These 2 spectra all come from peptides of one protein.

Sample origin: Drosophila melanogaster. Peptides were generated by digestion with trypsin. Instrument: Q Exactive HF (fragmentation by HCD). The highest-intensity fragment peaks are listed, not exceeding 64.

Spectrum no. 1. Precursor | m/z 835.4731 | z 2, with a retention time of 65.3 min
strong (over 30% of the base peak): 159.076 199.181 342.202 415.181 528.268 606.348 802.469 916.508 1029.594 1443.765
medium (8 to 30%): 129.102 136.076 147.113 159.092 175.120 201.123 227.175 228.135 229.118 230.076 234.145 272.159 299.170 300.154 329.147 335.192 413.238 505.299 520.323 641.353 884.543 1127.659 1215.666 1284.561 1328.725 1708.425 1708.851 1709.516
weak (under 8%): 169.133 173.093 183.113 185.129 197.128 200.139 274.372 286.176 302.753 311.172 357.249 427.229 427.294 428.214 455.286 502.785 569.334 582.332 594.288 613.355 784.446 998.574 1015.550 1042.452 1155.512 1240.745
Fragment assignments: 147.113 [y1], 234.145 [y2], 335.192 [y3], 505.299 [y5], 606.348 [y6], 802.469 [y8], 916.508 [y9], 1029.594 [y10], 1215.666 [y11], 1328.725 [y12], 1443.765 [y13], 227.175 [b2], 342.202 [b3], 455.286 [b4], 641.353 [b5], 129.102 [y1-H2O], 784.446 [y8-H2O], 199.181 [a2], 427.294 [a4], 613.355 [a5], 159.076 [TG internal], 169.133 [PV-CO internal], 183.113 [VT-H2O internal], 197.128 [PV internal], 200.139 [IN-CO internal], 201.123 [VT internal], 228.135 [IN internal], 229.118 [ID internal], 272.159 [TGL internal], 300.154 [LE[Carbamidomethyl] internal], 311.172 [NPV internal], 413.238 [LE[Carbamidomethyl]I internal], 415.181 [DLE[Carbamidomethyl] internal], 528.268 [IDLE[Carbamidomethyl] internal]
Proposed sequence: IIDLE[Carbamidomethyl]INPVTGLTSK (confidence 90%)

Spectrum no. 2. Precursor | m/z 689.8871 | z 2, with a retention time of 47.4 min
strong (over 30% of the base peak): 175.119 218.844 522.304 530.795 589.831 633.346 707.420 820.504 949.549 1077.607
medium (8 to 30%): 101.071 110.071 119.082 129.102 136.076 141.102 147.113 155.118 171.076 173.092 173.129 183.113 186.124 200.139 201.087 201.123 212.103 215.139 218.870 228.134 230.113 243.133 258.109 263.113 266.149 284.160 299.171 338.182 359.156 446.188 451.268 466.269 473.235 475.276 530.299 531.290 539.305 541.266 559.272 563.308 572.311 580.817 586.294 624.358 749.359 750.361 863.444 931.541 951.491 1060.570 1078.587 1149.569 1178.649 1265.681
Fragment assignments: 175.119 [y1], 338.182 [y2], 451.268 [y3], 522.304 [y4], 707.420 [y5], 820.504 [y6], 949.549 [y7], 475.276 [y7++], 1077.607 [y8], 539.305 [y8++], 1178.649 [y9], 589.831 [y9++], 1265.681 [y10], 633.346 [y10++], 201.123 [b2], 559.272 [b5], 931.541 [y7-H2O], 466.269 [y7-H2O++], 1060.570 [y8-NH3], 530.299 [y8-H2O++], 530.795 [y8-NH3++], 580.817 [y9-H2O++], 183.113 [b2-H2O], 284.160 [b3-H2O], 541.266 [b5-H2O], 173.129 [a2], 212.103 [TQ-H2O internal], 215.139 [EI-CO internal], 230.113 [TQ internal], 243.133 [EI internal], 258.109 [QE internal], 359.156 [TQE internal], 446.188 [STQE internal], 101.071 [immonium Q], 136.076 [immonium Y]
Proposed sequence: LSTQEIK[Carbamidomethyl]ALYR (confidence 90%)

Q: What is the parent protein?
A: Cytochrome c oxidase subunit 4 (COX4, Q9VIQ8).

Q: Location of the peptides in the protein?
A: LSTQEIKALYR (86-96), IIDLEINPVTGLTSK (158-172).

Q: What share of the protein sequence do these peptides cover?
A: They account for 26 of the protein's 182 residues (14%).